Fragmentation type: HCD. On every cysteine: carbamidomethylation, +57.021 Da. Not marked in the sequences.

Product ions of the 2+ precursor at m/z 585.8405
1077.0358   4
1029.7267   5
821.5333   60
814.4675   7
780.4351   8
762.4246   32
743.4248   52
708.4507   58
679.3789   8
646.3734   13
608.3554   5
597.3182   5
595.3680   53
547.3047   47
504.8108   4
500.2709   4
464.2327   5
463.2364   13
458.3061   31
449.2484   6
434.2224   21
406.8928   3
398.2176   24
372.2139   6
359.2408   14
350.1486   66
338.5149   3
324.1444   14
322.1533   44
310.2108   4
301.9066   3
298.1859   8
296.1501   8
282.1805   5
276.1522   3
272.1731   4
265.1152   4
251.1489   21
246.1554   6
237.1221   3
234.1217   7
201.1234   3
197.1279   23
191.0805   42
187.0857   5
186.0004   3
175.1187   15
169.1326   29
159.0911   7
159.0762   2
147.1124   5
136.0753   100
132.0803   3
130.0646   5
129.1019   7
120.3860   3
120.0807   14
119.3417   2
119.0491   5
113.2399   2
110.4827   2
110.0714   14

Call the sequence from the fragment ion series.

Since the precursor at m/z 585.8405 has charge 2+, its neutral mass is 1169.666 Da.

In the y series, reading runs from the C-terminus and begins at water plus a proton (19.018):
y1 175.1187: +156.1009 = R
y2 246.1554: +71.0367 = A
y3 359.2408: +113.0854 = L/I
y4 458.3061: +99.0653 = V
y5 595.3680: +137.0619 = H
y6 708.4507: +113.0827 = L/I
y7 821.5333: +113.0826 = L/I
Gap between the last y ion and the whole peptide (MH+): 349.14 = possibly W + Y

We read the b series from the N-terminus, starting from a proton (1.007):
b2 350.1486: +349.1413 = possibly W + Y
b3 463.2364: +113.0878 = L/I

So far the sequence reads <349.1413>LLHVLAR, with masses in place of the unread parts. Mass does not tell L from I, so L stands for either.

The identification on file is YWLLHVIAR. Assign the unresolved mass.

349.1413 Da is YW, whose residues add up to 349.143.
Its calculated mass is 1169.671 Da, and the precursor gives 1169.666.

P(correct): 99%
Peak labels: immonium H = 110.0714 | immonium Y = 136.0753 | immonium W = 159.0911 | y1 = 175.1187 | y2 = 246.1554 | internal LH = 251.1489 | y5^2+ = 298.1859 | a2 = 322.1533 | b2 = 350.1486 | y3 = 359.2408 | y4 = 458.3061 | b3 = 463.2364 | y5 = 595.3680 | y6 = 708.4507 | y7 = 821.5333